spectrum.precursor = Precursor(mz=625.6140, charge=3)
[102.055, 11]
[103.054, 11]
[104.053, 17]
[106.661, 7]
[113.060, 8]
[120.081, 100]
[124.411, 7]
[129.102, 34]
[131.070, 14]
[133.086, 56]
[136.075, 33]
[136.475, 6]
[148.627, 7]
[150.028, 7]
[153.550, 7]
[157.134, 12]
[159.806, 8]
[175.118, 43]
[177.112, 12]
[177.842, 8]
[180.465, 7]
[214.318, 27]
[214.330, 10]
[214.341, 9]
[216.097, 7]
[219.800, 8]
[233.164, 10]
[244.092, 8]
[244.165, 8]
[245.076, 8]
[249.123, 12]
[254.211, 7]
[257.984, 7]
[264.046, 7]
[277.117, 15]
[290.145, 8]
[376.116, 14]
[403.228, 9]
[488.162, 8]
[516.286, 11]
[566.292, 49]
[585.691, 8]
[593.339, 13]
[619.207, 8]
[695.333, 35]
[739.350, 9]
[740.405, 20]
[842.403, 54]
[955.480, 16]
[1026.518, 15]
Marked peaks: [(175.118, "y1 +R"), (290.145, "y2 +D"), (403.228, "y3 +I"), (566.292, "y4 +Y"), (695.333, "y5 +E"), (842.403, "y6 +F"), (955.480, "y7 +I"), (1026.518, "y8 +A"), (244.092, "b2 +NE"), (488.162, "b4 +DE"), (619.207, "b5 +M"), (216.097, "a2"), (245.076, "ED internal"), (249.123, "FE-CO internal"), (277.117, "FE internal"), (376.116, "DEM internal"), (102.055, "Imm-E"), (104.053, "Imm-M"), (120.081, "Imm-F"), (136.075, "Imm-Y")]
Best hit: NEDEMMVAIFEYIDR
Posterior probability: 0.99
Calculated mass: 1873.8226 Da
Intensity explained: 56%
Cleavages seen: 11 of 14
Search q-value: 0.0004
Taxon: Mus musculus
Measured neutral mass: 1873.820 Da

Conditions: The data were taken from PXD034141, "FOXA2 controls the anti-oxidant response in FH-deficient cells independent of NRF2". Organism: Mus musculus. The sample: strain: Fh1fl/fl cell line; material: cells; genotype: wild type (Fh1 floxed); time: 48 hours culture; extract: RIME immunoprecipitation, on-bead tryptic digest. Protease used: trypsin. Acquisition details: instrument Q Exactive HF, fragmentation HCD.